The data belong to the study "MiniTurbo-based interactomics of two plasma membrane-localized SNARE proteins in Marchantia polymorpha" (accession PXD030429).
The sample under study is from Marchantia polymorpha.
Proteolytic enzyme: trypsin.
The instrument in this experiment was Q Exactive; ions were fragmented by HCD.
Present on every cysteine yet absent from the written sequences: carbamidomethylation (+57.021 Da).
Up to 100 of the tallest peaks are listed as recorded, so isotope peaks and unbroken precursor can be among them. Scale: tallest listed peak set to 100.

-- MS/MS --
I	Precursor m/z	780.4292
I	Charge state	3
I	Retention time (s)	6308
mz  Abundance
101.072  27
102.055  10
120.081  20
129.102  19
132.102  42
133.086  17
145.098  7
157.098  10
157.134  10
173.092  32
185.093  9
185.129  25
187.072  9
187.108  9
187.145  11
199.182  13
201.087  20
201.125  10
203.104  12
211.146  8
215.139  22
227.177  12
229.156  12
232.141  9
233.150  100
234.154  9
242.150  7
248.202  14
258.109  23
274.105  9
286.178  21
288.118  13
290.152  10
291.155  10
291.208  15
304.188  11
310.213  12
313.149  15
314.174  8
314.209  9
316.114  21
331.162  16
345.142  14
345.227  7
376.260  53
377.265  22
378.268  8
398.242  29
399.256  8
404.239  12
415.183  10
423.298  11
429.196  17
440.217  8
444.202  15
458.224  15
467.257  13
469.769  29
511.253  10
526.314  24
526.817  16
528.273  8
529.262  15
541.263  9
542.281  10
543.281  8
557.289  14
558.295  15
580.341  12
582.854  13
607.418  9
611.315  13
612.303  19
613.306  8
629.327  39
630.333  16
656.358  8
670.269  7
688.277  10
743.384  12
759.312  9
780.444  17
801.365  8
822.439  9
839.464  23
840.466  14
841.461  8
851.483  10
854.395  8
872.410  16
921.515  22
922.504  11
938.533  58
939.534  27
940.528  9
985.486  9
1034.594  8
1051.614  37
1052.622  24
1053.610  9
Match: TTQLNAPLVIIAEDVSGEALATL
Estimated confidence: fairly high
Other candidates: none
Calculated monoisotopic mass: 2338.2632 Da
Precursor mass error: +1.1 ppm
Bond coverage: 10 of 22
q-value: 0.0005
From protein: RuBisCO large subunit-binding protein subunit alpha, chloroplastic (AXG93_509s1240, A0A176WBB0)
Protein positions: 303-325
Observed mass: 2338.266 Da
Stretches of unproven order: L4-N5, P7-L8, I11-L20
Peak annotations: 101.072 (Imm-Q) | 102.055 (Imm-E) | 132.102 (y(1)+) | 185.093 (b(2)-H2O+) | 203.104 (b(2)+) | 215.139 (y(2)-H2O+) | 233.150 (y(2)+) | 234.154 (y(2)+ isotope) | 258.109 (internal-GEA) | 274.105 (internal-SGE) | 286.178 (y(3)-H2O+) | 304.188 (y(3)+) | 310.213 (internal-PLV) | 313.149 (b(3)-H2O+) | 314.174 (internal-IAE) | 316.114 (internal-AED) | 331.162 (b(3)+) | 345.142 (internal-SGEA) | 415.183 (internal-AEDV) | 423.298 (internal-PLVI) | 429.196 (internal-IAED) | 541.263 (b(5)-NH3+) | 558.295 (b(5)+) | 607.418 (internal-PLVIIA) | 611.315 (b(6)-H2O+) | 612.303 (b(6)-NH3+) | 613.306 (b(6)-NH3+ isotope) | 629.327 (b(6)+) | 630.333 (b(6)+ isotope) | 656.358 (y(7)-H2O+) | 822.439 (b(8)-NH3+) | 839.464 (b(8)+) | 840.466 (b(8)+ isotope) | 921.515 (b(9)-NH3+) | 938.533 (b(9)+) | 939.534 (b(9)+ isotope) | 1034.594 (b(10)-NH3+) | 1051.614 (b(10)+) | 1052.622 (b(10)+ isotope)